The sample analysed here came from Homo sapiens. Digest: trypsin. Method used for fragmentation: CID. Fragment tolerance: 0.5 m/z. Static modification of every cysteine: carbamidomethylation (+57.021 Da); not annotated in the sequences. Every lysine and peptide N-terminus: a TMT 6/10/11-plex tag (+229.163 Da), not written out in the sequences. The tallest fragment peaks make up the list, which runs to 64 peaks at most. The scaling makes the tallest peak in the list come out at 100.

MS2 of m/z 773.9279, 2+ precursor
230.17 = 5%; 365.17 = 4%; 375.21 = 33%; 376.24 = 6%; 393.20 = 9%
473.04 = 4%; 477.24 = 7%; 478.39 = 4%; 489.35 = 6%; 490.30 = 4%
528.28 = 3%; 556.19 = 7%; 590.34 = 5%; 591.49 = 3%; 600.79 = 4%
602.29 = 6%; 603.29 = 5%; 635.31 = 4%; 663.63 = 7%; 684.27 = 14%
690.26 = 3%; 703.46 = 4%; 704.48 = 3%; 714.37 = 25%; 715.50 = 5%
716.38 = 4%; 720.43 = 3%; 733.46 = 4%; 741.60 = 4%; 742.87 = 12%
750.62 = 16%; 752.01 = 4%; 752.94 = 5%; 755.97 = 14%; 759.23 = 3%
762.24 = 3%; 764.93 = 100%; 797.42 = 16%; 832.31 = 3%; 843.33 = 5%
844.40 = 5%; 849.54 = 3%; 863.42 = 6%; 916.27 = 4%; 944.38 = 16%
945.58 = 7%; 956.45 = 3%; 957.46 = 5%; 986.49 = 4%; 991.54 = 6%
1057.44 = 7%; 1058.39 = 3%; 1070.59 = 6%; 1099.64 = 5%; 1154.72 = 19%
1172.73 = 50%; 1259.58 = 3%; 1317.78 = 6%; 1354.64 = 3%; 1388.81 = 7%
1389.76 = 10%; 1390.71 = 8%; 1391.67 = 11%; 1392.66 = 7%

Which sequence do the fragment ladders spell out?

The precursor at m/z 773.9279 with charge 2+ has a neutral mass of 1545.841 Da.

Beginning at water plus a proton (19.018), read the y ions from the C-terminus:
y(n) 375.21: +356.19 = residues not identified by this step
y(n) 750.62: +375.41 = residues not identified by this step
y(n) 863.42: +112.80 = L/I
y(n) 991.54: +128.12 = Q
y(n) 1154.72: +163.18 = Y
The whole peptide (MH+) lies 392.13 above the last y ion, matching Y with the terminal +229.16

Start at 1.007 (a proton) and follow the b series from the N-terminus:
b1 393.20: +392.19 = Y with the terminal +229.16
b2 556.19: +162.99 = Y
b3 684.27: +128.08 = Q
b4 797.42: +113.15 = L/I
b5 944.38: +146.96 = F
b6 1057.44: +113.06 = L/I
b7 1172.73: +115.29 = D
b8 1259.58: +86.85 = S
Gap between the last b ion and the whole peptide (MH+, less water): 269.26 = tentatively L/I + R, order unknown

From these steps alone: YYQLFLDS<269.26>. Any L could be I.

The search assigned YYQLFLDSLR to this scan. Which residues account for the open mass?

LR accounts for the 269.26 gap (calc. 269.185).
The peptide's calculated mass is 1545.839 Da.

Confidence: confident, 99%
Fragment ions: a_1 (365.17), y_3 (375.21), y_3 isotope (376.24), b_1 (393.20), a_2 (528.28), b_2 (556.19), b_3 (684.27), y_6 (750.62), precursor-H2O++ (764.93), b_4 (797.42), y_7 (863.42), b_5 (944.38), y_8 (991.54), b_6 (1057.44), b_6 isotope (1058.39), y_9 (1154.72), b_7 (1172.73), b_8 (1259.58), b_9-H2O (1354.64)